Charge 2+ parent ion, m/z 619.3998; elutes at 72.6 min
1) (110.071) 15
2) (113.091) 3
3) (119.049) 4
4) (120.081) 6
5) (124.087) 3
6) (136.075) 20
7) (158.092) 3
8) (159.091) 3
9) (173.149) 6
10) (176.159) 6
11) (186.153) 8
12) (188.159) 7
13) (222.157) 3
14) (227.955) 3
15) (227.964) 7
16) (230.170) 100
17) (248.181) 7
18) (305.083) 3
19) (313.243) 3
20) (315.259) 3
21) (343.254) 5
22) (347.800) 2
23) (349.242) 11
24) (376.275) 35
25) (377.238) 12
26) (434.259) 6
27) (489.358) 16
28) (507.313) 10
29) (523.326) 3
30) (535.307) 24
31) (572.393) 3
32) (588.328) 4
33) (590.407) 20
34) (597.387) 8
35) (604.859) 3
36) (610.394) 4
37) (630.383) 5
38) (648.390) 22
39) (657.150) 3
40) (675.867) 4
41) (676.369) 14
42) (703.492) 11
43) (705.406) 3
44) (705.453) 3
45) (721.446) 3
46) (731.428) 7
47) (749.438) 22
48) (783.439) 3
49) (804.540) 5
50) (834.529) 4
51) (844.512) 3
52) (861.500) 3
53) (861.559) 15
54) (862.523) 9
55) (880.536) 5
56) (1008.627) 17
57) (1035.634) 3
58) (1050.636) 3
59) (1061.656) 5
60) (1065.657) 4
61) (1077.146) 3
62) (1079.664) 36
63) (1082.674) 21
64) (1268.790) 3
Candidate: (tmt)-FGTLTLK(tmt)
Estimated probability: 99%
Could also be: n/a
Mods: a TMT 6/10/11-plex tag on the N-terminus and a TMT 6/10/11-plex tag on K7
Elemental formula: C53[13C]8H102N10[15N]2O14
Theoretical neutral mass: 1236.7848 Da
Precursor mass error: +0.2 ppm
Bond coverage: 6 of 6
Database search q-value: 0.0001
From protein: Rhea, isoform B (rhea, Q9VSL8)
Residues whose order the peaks leave open: none
Identified fragments:
* 230.170 = tag ion
* 376.275 = y1
* 535.307 = b3
* 749.438 = b5
* 648.390 = b4
* 590.407 = y3
* 489.358 = y2
* 861.559 = y6
* 377.238 = b1
* 349.242 = a1
* 703.492 = y4
* 507.313 = a3
* 862.523 = b6
* 731.428 = b5-H2O
* 434.259 = b2
* 120.081 = immonium F
* 804.540 = y5
* 630.383 = b4-H2O
* 610.394 = parent-H2O++
* 834.529 = a6
* 844.512 = b6-H2O
* 721.446 = a5
* 572.393 = y3-H2O

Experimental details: The sample originates from Drosophila melanogaster. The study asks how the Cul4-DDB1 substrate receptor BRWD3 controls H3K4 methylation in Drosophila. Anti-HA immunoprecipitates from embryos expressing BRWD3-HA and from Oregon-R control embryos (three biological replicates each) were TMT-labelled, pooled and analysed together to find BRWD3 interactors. Experimental condition: material: embryos; time: 18-24 h after egg laying; extract: anti-HA immunoprecipitation; mixed conditions: BRWD3-HA IP and Oregon-R control IP, 3 replicates each. Proteins were cut into peptides with trypsin. Instrument = Orbitrap Fusion; fragmentation = HCD.